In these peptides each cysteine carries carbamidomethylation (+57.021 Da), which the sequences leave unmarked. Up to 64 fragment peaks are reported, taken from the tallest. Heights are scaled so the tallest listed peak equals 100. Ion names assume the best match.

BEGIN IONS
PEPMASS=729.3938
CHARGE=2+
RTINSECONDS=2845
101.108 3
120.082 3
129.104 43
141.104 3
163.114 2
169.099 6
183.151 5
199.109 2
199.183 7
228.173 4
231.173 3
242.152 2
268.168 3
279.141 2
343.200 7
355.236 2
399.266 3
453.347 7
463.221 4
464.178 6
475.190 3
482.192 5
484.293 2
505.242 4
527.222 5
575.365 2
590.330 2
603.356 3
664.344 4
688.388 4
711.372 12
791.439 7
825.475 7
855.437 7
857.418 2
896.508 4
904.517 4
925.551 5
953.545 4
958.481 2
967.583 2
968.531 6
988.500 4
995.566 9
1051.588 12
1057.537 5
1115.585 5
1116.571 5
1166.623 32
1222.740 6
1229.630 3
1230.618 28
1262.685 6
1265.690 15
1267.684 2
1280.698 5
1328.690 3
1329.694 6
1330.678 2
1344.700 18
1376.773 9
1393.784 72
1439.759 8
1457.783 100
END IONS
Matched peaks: 279.141 [y(2)], 527.222 [y(4)], 855.437 [y(7)], 968.531 [y(8)], 1115.585 [y(9)], 1230.618 [y(10)], 1329.694 [y(11)], 228.173 [b(2)], 343.200 [b(3)], 603.356 [b(5)], 590.330 [b(10)^2], 463.221 [y(4)-64], 791.439 [y(7)-64], 904.517 [y(8)-64], 1051.588 [y(9)-64], 1166.623 [y(10)-64], 1265.690 [y(11)-64], 1262.685 [b(11)-64], 101.108 [a(1)], 575.365 [a(5)], 1457.783 [parent], 120.082 [immonium F]
Top hit: KVDFLSKLPEM[Oxidation]L and a sodium ion in place of a proton (+21.982 Da), position not fixed by the fragments
Confidence: 40%

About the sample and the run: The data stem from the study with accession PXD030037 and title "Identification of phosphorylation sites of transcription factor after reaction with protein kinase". This one is from Malus domestica. Experimental condition: extract: in-gel chymotrypsin digest. Proteins were subjected to digestion with chymotrypsin. Acquisition instrument: Q Exactive.